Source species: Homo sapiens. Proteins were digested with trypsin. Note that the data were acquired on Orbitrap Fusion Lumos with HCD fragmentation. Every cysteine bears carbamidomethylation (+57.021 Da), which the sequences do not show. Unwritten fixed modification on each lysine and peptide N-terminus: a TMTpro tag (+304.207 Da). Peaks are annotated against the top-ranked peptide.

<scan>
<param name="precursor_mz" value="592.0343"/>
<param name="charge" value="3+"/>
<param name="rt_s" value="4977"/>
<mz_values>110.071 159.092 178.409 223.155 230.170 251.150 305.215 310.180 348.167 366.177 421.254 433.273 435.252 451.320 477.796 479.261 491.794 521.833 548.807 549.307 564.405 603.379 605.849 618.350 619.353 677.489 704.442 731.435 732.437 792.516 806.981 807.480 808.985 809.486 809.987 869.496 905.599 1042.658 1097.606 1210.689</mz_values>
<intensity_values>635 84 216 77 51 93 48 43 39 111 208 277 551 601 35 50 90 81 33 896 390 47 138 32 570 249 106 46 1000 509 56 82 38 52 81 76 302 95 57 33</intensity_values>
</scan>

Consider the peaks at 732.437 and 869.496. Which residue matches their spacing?
A residue mass of 137.059, that of histidine (H), matches the observed gap of 137.059.

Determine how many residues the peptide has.
Residue count: 9.

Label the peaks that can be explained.
451.320 y1
564.405 y2
677.489 y3
792.516 y4
905.599 y5
1042.658 y6
521.833 y6++
433.273 b1
619.353 b2
732.437 b3
869.496 b4
435.252 b4++
491.794 b5++
1097.606 b6
549.307 b6++
1210.689 b7
605.849 b7++
704.442 a3
223.155 int LH-CO
251.150 int LH
366.177 int HLD
479.261 int LHLD
110.071 imm. H
159.092 imm. W
305.215 tag ion

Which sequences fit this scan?
1. QWLHLDLIK | 0.99

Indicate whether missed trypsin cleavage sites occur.
Missed cleavages: none.

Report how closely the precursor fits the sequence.
That is an error of +0.7 ppm, since the calculated m/z is 592.0339.

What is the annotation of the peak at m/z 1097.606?
m/z 1097.606 is due to b6, that is, the first 6 residues (QWLHLD), charge 1+.